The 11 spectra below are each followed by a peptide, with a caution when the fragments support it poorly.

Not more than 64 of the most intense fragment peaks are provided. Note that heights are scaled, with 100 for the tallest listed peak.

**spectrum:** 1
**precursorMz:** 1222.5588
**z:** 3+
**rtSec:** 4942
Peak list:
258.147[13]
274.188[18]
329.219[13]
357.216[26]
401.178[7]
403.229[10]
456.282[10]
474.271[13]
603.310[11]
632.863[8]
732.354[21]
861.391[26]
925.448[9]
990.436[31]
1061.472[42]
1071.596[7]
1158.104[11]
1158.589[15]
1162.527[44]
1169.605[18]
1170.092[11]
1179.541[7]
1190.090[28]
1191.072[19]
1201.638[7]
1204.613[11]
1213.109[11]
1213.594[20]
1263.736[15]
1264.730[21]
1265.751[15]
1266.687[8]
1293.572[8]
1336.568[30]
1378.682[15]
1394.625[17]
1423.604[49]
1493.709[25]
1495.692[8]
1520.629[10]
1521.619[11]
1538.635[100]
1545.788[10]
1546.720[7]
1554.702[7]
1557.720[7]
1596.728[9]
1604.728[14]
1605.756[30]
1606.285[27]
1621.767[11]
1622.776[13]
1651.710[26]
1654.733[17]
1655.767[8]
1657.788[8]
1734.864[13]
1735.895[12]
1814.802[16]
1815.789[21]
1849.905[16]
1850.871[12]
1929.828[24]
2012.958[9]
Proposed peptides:
1) GSLVVTNGGVEHDLDQIDYIDSC[Propionamide]TAEEEEAEVR at M+2 | 0.95
Modified residues: propionamide on C23
Chemical formula: C152H239N41O62S
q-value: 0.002
Neutral mass: 3664.655 Da (M+2 peak)
Fragment assignments: 258.147 is b3+, 274.188 is y2+, 329.219 is a4+, 357.216 is b4+, 403.229 is y3+, 456.282 is b5+, 474.271 is y4+, 603.310 is y5+, 732.354 is y6+, 861.391 is y7+, 925.448 is b18++, 990.436 is y8+, 1061.472 is y9+, 1162.527 is y10+, 1293.572 is b24-NH3++, 1336.568 is y11+, 1378.682 is b14+, 1423.604 is y12+, 1493.709 is b15+, 1520.629 is y13-H2O+, 1521.619 is y13-NH3+, 1538.635 is y13+, 1604.728 is y28++, 1621.767 is b16+, 1622.776 is b16+ 13C, 1651.710 is y14+, 1734.864 is b17+, 1814.802 is y15+, 1849.905 is b18+, 1929.828 is y16+, 2012.958 is b19+

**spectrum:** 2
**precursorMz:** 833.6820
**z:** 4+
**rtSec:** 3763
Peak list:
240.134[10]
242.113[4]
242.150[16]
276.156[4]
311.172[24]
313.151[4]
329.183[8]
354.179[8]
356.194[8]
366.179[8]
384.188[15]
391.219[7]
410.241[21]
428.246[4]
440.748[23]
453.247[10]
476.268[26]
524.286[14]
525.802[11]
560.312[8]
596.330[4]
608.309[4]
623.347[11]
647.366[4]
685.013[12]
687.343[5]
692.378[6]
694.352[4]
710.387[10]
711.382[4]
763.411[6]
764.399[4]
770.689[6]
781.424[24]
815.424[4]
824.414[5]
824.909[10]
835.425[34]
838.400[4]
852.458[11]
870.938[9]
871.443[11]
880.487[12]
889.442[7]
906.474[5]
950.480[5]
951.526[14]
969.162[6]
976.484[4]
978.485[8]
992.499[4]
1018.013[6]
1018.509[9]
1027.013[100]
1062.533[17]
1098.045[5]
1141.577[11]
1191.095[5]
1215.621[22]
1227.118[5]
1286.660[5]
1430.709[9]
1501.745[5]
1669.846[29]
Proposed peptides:
1) [Carbamidomethyl]-LASVPAGGAVAVSAAPGSAAPAAGSAPAAAEEKKDEK | 0.70
2) something unlisted | 0.30
Neutral mass: 3330.699 Da
Fragment assignments: 240.134 is int. AAP, 242.113 is int. PGS, 242.150 is b2+, 276.156 is y2+, 311.172 is b3-H2O+, 313.151 is int. APGS, 329.183 is b3+, 354.179 is int. PAGGA, 384.188 is int. PGSAA, 410.241 is b4-H2O+, 428.246 is b4+, 453.247 is int. PAGGAV, 596.330 is b6+, 608.309 is y11++, 647.366 is y5+, 685.013 is y22+++, 687.343 is y13++, 692.378 is b8-H2O+, 710.387 is b8+, 763.411 is b9-H2O+, 781.424 is b9+, 835.425 is y17++, 870.938 is y18++, 871.443 is y18++ 13C, 880.487 is b10+, 906.474 is y19++, 951.526 is b11+, 976.484 is y8+, 978.485 is y21++, 1018.013 is y22-H2O++, 1018.509 is y22-NH3++, 1027.013 is y22++, 1062.533 is y23++, 1098.045 is y24++, 1141.577 is y25++, 1191.095 is y26++, 1215.621 is y11+, 1286.660 is y12+, 1430.709 is y14+, 1501.745 is y15+, 1669.846 is y17+

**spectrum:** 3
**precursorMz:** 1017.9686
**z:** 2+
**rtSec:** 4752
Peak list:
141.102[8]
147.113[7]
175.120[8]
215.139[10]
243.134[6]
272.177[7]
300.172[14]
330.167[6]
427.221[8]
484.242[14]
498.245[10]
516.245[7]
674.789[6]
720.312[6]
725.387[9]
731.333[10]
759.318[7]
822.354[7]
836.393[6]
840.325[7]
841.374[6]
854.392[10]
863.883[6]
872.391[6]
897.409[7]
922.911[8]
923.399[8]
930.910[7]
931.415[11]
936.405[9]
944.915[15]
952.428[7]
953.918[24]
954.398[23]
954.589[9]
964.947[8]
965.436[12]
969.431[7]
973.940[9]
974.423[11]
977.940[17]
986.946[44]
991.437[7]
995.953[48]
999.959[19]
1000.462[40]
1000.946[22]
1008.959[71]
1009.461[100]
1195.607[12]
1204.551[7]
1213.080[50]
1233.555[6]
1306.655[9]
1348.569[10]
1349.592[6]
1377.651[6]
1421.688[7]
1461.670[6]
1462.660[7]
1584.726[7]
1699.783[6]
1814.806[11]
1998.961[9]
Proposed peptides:
1) ELTTEIDNNIEQISSYK plus a potassium ion in place of a proton (+37.956 Da), site not determined | 0.90
Neutral mass: 2033.923 Da
Fragment assignments: 147.113 is y1+, 215.139 is a2+, 243.134 is b2+, 427.221 is b4-H2O+, 484.242 is y4+, 674.789 is y11++, 725.387 is y6+, 731.333 is y12++, 840.325 is b7+, 944.915 is y16-NH3++, 954.398 is b8+, 1008.959 is precursor-H2O++, 1009.461 is precursor-NH3++, 1195.607 is y10+, 1348.569 is y11+, 1461.670 is y12+

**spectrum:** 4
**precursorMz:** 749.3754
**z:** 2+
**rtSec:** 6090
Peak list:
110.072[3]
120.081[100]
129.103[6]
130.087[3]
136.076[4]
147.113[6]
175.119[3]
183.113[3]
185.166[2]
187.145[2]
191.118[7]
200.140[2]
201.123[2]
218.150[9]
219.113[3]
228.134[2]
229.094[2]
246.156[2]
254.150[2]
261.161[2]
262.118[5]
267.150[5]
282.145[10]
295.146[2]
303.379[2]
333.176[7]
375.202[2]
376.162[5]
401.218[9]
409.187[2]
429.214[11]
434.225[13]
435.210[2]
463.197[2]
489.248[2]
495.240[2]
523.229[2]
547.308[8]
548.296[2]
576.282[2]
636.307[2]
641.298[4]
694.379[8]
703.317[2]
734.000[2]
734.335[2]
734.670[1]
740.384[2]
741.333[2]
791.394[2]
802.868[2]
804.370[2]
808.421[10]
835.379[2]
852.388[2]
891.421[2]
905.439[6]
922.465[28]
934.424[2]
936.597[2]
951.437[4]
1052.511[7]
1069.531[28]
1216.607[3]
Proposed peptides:
1) [Glu->pyro-Glu]-EVAFFNNFLTDAK | 0.75
2) something unlisted | 0.25
Neutral mass: 1496.736 Da
Fragment assignments: 120.081 is immonium F, 129.103 is y1-H2O+, 130.087 is y1-NH3+, 147.113 is y1+, 183.113 is a2+, 191.118 is int. AF-CO, 200.140 is y2-H2O+, 201.123 is y2-NH3+, 218.150 is y2+, 219.113 is int. AF, 229.094 is int. NN, 254.150 is a3+, 261.161 is int. FL, 262.118 is int. FN, 267.150 is int. FF-CO, 282.145 is b3+, 295.146 is int. FF, 333.176 is y3+, 375.202 is int. NFL, 376.162 is int. FNN, 401.218 is a4+, 409.187 is int. FFN, 429.214 is b4+, 434.225 is y4+, 489.248 is int. NNFL, 523.229 is int. FFNN, 547.308 is y5+, 576.282 is b5+, 694.379 is y6+, 791.394 is y7-NH3+, 804.370 is b7+, 808.421 is y7+, 905.439 is y8-NH3+, 922.465 is y8+, 951.437 is b8+, 1052.511 is y9-NH3+, 1069.531 is y9+, 1216.607 is y10+

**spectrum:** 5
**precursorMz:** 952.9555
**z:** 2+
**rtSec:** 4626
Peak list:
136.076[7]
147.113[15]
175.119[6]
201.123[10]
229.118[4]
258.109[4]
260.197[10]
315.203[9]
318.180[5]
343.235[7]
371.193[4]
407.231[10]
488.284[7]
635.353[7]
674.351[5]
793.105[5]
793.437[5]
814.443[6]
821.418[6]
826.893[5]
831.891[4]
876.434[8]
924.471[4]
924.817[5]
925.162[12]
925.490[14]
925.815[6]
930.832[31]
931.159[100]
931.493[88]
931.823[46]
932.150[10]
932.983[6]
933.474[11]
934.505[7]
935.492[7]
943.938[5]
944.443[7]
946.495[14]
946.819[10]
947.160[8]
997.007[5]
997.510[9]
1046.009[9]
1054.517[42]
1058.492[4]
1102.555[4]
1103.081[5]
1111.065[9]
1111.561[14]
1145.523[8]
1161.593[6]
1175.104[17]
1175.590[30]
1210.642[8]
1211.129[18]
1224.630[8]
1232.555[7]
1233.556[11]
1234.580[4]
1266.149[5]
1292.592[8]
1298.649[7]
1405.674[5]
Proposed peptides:
1) LEQELFSGGNTGINFEK, carrying a sodium ion in place of a proton (+21.982 Da) at an undetermined site | 0.40
2) something unlisted | 0.60
Neutral mass: 1903.896 Da
Fragment assignments: 147.113 is y1+, 371.193 is b3+, 831.891 is y15++, 943.938 is precursor-H2O++, 944.443 is y8+, 1058.492 is y10+, 1145.523 is y11+, 1292.592 is y12+, 1405.674 is y13+

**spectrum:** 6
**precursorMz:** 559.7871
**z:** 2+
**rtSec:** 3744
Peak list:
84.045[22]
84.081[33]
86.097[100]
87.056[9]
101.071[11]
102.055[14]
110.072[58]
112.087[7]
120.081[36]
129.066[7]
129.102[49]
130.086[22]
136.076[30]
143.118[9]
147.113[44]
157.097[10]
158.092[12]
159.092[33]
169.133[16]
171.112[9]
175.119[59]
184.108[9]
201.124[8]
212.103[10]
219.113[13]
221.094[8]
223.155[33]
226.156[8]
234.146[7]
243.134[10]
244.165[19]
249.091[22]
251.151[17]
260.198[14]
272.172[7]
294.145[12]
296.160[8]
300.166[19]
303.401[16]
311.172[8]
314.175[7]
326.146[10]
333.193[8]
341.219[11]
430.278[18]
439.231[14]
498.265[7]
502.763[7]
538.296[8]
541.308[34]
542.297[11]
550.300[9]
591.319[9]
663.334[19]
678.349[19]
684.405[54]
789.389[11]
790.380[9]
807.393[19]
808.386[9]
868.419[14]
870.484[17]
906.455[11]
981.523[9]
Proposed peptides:
1) NPVESAMELK at M+1 | 0.99
Modified residues: none
Chemical formula: C47H80N12O17S
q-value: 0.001
Neutral mass: 1117.560 Da (M+1 peak)
Fragment assignments: 84.045 is immonium E-H2O, 84.081 is immonium K-NH3, 86.097 is immonium L/I, 87.056 is a1+, 102.055 is immonium E, 129.102 is y1-H2O+, 130.086 is y1-NH3+, 147.113 is y1+, 184.108 is a2+, 212.103 is b2+, 260.198 is y2+, 294.145 is b3-NH3+, 296.160 is y5++, 311.172 is b3+, 591.319 is y5+, 678.349 is y6+, 789.389 is y7-H2O+, 807.393 is y7+, 906.455 is y8+

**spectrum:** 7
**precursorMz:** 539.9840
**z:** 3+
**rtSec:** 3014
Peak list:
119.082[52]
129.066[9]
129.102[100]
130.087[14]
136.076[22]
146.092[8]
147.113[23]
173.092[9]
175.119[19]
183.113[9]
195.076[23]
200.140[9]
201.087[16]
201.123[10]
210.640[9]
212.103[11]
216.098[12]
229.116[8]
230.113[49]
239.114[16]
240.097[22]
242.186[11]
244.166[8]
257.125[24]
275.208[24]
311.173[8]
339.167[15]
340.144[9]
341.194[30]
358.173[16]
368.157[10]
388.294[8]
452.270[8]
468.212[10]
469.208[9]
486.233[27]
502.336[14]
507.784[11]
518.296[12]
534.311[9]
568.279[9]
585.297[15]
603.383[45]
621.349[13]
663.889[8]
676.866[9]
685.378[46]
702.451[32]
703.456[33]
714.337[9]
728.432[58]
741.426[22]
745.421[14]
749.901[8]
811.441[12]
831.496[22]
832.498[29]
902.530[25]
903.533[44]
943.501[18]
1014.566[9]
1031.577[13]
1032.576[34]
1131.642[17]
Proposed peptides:
1) KYIQQTKPLTLER | 0.85
2) something unlisted | 0.15
Modified residues: none
Chemical formula: C73H124N20O21
Mass error: +3.2 ppm
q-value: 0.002
Neutral mass: 1616.930 Da
Fragment assignments: 136.076 is immonium Y, 175.119 is y1+, 518.296 is y4+, 534.311 is precursor-NH3+++, 663.889 is y11++, 728.432 is y6+, 745.421 is y12++

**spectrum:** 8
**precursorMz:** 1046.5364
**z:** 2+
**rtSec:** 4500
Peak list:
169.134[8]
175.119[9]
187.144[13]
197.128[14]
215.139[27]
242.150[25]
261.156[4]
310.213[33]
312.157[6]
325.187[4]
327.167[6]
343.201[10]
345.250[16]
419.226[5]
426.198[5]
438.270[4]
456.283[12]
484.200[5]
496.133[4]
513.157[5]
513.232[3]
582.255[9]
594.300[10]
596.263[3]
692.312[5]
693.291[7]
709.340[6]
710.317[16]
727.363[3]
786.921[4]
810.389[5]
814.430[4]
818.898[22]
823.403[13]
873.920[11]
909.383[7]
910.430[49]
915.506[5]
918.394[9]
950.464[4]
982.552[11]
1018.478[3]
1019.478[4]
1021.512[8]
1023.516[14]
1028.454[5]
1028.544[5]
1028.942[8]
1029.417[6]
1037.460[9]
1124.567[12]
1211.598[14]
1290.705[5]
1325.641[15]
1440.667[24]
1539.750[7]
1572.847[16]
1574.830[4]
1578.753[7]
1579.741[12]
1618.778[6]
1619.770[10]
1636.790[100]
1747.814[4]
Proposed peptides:
1) LTLQPVDNSTISLQM[Dioxidation]GTNK | 0.90
Modified residues: dioxidation on M15
Chemical formula: C87H150N24O33S
Mass error: +3.1 ppm
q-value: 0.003
Neutral mass: 2091.058 Da
Fragment assignments: 187.144 is a2+, 197.128 is b2-H2O+, 215.139 is b2+, 242.150 is int. LQ, 261.156 is y2+, 310.213 is b3-H2O+, 312.157 is int. PVD, 325.187 is int. QPV, 343.201 is int. TLQ, 419.226 is y4+, 426.198 is int. PVDN, 438.270 is b4-H2O+, 456.283 is b4+, 513.232 is int. PVDNS, 582.255 is y5+, 693.291 is y6-NH3+, 710.317 is y6+, 810.389 is y15-NH3++, 818.898 is y15++, 823.403 is y7+, 873.920 is y16-H2O++, 910.430 is y8+, 1023.516 is y9+, 1124.567 is y10+, 1211.598 is y11+, 1325.641 is y12+, 1440.667 is y13+, 1539.750 is y14+, 1618.778 is y15-H2O+, 1619.770 is y15-NH3+, 1636.790 is y15+, 1747.814 is y16-NH3+

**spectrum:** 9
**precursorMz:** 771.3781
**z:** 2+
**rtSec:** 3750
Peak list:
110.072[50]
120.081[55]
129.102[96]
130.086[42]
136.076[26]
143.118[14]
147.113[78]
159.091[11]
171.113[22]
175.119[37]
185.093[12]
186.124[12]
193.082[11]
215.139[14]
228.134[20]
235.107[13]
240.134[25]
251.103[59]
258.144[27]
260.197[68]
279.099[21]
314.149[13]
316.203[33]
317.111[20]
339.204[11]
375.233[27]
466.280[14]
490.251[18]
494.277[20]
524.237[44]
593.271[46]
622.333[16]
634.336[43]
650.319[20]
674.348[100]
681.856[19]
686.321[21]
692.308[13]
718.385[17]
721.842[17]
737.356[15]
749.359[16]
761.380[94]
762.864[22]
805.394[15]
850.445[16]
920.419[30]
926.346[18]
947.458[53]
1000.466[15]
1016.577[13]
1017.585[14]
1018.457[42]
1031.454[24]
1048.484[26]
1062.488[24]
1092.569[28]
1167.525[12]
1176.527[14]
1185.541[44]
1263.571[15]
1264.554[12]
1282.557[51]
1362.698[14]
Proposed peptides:
1) VASVHQDLSDDDIK | 0.99
Modified residues: none
Chemical formula: C64H104N18O26
Mass error: +3.1 ppm
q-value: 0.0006
Neutral mass: 1540.742 Da
Fragment assignments: 110.072 is immonium H, 129.102 is y1-H2O+, 130.086 is y1-NH3+, 143.118 is a2+, 147.113 is y1+, 171.113 is b2+, 240.134 is b3-H2O+, 258.144 is b3+, 260.197 is y2+, 339.204 is b4-H2O+, 466.280 is a5+, 490.251 is y4+, 494.277 is b5+, 593.271 is y10++, 622.333 is b6+, 686.321 is y12++, 692.308 is y6+, 721.842 is y13++, 737.356 is b7+, 762.864 is precursor-NH3++, 805.394 is y7+, 850.445 is b8+, 920.419 is y8+, 1031.454 is y9-NH3+, 1048.484 is y9+, 1167.525 is b11+, 1185.541 is y10+, 1264.554 is b12-H2O+, 1282.557 is b12+

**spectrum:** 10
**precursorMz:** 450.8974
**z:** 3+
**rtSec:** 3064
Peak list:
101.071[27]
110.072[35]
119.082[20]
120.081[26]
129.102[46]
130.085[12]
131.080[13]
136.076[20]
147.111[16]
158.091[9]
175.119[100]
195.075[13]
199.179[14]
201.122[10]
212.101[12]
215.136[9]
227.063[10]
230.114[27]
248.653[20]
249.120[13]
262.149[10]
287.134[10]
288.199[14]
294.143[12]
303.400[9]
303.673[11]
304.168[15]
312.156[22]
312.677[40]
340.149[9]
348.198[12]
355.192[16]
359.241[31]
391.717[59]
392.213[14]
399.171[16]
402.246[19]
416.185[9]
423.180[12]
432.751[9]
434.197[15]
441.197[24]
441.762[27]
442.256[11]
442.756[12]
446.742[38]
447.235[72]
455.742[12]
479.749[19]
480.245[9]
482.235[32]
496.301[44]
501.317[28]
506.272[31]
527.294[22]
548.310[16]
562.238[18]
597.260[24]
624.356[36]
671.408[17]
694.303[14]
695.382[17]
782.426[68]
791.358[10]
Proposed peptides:
1) [Glu->pyro-Glu]-EDITQSAQHALR | 0.75
2) something unlisted | 0.25
Neutral mass: 1349.670 Da
Fragment assignments: 101.071 is immonium Q, 110.072 is immonium H, 158.091 is y1-NH3+, 175.119 is y1+, 212.101 is int. TQ-H2O, 227.063 is b2+, 230.114 is int. TQ, 248.653 is y4++, 287.134 is int. QSA, 288.199 is y2+, 304.168 is y5-NH3++, 312.156 is a3+, 312.677 is y5++, 340.149 is b3+, 348.198 is y6++, 359.241 is y3+, 391.717 is y7++, 423.180 is b4-H2O+, 441.197 is b4+, 446.742 is y8-H2O++, 447.235 is y8-NH3++, 455.742 is y8++, 496.301 is y4+, 506.272 is y9++, 624.356 is y5+, 695.382 is y6+, 782.426 is y7+

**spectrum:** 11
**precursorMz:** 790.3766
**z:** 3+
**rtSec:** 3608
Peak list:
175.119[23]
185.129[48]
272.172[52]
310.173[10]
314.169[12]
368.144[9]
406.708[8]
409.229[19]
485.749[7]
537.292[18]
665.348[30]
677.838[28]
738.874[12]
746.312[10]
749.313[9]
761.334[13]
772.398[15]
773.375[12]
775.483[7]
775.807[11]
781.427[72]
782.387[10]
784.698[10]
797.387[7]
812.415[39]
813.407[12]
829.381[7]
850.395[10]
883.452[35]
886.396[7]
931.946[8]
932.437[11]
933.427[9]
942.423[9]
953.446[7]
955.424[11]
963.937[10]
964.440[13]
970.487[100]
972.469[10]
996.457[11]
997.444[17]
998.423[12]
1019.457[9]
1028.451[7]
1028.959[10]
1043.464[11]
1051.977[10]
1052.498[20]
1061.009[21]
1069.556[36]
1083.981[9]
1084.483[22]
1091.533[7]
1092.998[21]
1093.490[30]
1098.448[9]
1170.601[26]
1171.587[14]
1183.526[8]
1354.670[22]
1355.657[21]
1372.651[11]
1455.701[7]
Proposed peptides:
1) AIEEGVNHM[Oxidation]W[Oxidation]TVSAFQQHPR | 0.75
2) something unlisted | 0.25
Neutral mass: 2368.108 Da
Fragment assignments: 175.119 is y1+, 185.129 is b2+, 272.172 is y2+, 314.169 is b3+, 406.708 is y6++, 409.229 is y3+, 485.749 is y8++, 537.292 is y4+, 665.348 is y5+, 677.838 is y11-H2O++, 784.698 is precursor-NH3+++, 812.415 is y6+, 883.452 is y7+, 970.487 is y8+, 997.444 is b9+, 1069.556 is y9+, 1083.981 is y18-H2O++, 1084.483 is y18-NH3++, 1092.998 is y18++, 1170.601 is y10+, 1354.670 is y11-H2O+, 1355.657 is y11-NH3+

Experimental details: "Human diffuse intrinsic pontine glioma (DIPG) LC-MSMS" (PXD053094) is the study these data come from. The sample was sourced from Homo sapiens. Sample details: material: anti-Flag immunoprecipitate from whole-cell lysate; extract: Flag affinity pull-down, SDS-PAGE gel bands. The peptides result from digestion with trypsin. Spectra from Q Exactive HF, fragmentation method HCD.